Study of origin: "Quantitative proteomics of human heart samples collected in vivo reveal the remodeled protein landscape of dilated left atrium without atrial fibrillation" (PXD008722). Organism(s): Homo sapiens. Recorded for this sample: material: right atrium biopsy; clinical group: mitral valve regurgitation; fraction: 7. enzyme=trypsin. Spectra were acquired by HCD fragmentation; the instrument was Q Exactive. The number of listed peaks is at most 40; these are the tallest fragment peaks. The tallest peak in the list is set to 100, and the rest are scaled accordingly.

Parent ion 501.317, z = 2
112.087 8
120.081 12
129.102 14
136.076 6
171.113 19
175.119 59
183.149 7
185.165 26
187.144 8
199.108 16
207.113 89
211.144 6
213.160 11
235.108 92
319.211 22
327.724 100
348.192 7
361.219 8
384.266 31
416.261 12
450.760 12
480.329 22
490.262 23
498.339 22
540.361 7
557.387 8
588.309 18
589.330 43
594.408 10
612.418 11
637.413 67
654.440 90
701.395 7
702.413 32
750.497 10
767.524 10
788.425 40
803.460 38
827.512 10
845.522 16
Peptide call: SFLPLIRR (95%)
Mods: none; Calculated mass: 1000.6182 Da; Explained intensity: 63%; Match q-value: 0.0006; Source protein: D-beta-hydroxybutyrate dehydrogenase, mitochondrial (BDH1, Q02338); Organism: Homo sapiens; Precursor neutral mass: 1000.619 Da; Order taken from the database: S1-F2, L5-R7
Fragment annotation: y1 = 175.12; y4 = 557.39; y5 = 654.44; y5(2+) = 327.72; y6 = 767.52; y6(2+) = 384.27; b2 = 235.11; b3 = 348.19; b7 = 827.51; y4-NH3 = 540.36; y5-NH3 = 637.41; y5-NH3(2+) = 319.21; y6-NH3 = 750.50; a2 = 207.11; int. LP-CO = 183.15; int. LP = 211.14; int. PLIR = 480.33; imm R-NH3 = 112.09; imm F = 120.08